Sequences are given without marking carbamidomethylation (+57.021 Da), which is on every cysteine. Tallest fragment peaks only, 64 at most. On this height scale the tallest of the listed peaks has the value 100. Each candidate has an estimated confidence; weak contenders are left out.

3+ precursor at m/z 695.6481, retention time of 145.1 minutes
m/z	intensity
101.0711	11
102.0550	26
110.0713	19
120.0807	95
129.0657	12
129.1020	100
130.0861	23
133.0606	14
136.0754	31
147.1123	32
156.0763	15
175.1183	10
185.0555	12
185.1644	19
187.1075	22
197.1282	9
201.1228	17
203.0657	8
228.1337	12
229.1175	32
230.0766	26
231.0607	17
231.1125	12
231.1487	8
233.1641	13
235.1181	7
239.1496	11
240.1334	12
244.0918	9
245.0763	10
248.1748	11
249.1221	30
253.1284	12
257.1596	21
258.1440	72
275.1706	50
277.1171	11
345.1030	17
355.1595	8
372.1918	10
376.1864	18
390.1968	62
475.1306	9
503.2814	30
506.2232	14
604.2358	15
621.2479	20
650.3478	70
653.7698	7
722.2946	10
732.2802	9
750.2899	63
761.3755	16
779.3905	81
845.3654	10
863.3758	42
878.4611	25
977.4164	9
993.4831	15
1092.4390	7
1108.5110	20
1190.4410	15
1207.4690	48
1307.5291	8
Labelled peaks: 147.1123: y1; 275.1706: y2; 390.1968: y3; 503.2814: y4; 650.3478: y5; 779.3905: y6; 878.4611: y7; 993.4831: y8; 1108.5110: y9; 506.2232: b4; 621.2479: b5; 750.2899: b6; 863.3758: b7; 977.4164: b8; 1092.4390: b9; 1207.4690: b10; 604.2358: b10^2+; 653.7698: b11^2+; 129.1020: y1-H2O; 130.0861: y1-NH3; 257.1596: y2-H2O; 258.1440: y2-NH3; 761.3755: y6-H2O; 732.2802: b6-H2O; 845.3654: b7-H2O; 1190.4410: b10-NH3; 248.1748: a2; 722.2946: a6; 201.1228: internal VE-CO; 203.0657: internal DD-CO; 228.1337: internal LN; 229.1175: internal VE; 230.0766: internal ND; 231.0607: internal DD; 244.0918: internal DQ; 245.0763: internal DE; 249.1221: internal EF-CO; 277.1171: internal EF; 345.1030: internal NDD; 376.1864: internal VEF; 475.1306: internal DDDE; 101.0711: Imm-Q; 102.0550: Imm-E; 120.0807: Imm-F
Assignment: KFDDDELNDDVEFLDQK [very high, 99%]
Chemical formula: C90H133N21O36; Error: +0.1 ppm; Explained intensity: 83%; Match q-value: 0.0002; Protein: V-type proton ATPase subunit H (bma-vha-15, A0A0K0JKD9); Protein's organism: Brugia malayi; Observed mass: 2083.922 Da; Order not fixed by the main ion series: K1-D4

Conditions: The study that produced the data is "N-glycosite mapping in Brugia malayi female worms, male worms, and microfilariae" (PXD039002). Sampled organism(s): Brugia malayi. Sample conditions: material: whole worms; time: adult male; treatment: PNGase F deglycosylation in 18O water; extract: total tryptic peptides (no enrichment). The sample was digested using trypsin. The measurements were made on Q Exactive.